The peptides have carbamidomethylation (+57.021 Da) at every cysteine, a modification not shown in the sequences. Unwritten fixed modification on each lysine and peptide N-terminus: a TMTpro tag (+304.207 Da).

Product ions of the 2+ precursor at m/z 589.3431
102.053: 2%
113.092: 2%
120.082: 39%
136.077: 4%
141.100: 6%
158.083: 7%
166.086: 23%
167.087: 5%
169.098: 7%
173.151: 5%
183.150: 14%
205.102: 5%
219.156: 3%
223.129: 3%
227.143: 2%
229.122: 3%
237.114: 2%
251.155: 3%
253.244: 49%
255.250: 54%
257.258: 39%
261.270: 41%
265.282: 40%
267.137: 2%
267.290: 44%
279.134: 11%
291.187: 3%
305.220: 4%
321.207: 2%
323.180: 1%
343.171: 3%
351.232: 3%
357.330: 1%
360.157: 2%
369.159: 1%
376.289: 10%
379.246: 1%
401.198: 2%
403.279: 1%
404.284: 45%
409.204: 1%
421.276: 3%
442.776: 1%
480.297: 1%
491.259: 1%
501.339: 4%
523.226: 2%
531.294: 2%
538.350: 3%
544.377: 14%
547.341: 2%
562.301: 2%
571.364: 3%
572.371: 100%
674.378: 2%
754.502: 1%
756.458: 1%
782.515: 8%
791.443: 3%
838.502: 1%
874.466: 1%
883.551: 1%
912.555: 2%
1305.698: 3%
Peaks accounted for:
166.086: y1
267.137: y2
404.284: b1
501.339: b2
572.371: b3
782.515: b5
491.259: y4-H2O
376.289: a1
544.377: a3
120.082: imm F
Rank 1: VPAPLETF (good)
Molecular formula: C50[13C]7H89N9[15N]2O15; Theoretical neutral mass: 1176.6715 Da; Error: +0.1 ppm; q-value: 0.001; Protein: Delta(14)-sterol reductase LBR (Lbr, G3GRA0); Location: 194-201; Organism: Cricetulus griseus; Order taken from the database: P4-L5

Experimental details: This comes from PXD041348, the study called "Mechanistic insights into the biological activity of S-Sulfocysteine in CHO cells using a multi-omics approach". The sample was taken from Cricetulus griseus. Conditions of this sample: run type: fraction series; strain: CHO-K1 GS; material: cells; extract: tryptic peptides, high pH reversed-phase fraction; fraction: fraction 2. Enzyme: trypsin. Instrument of acquisition: timsTOF Pro.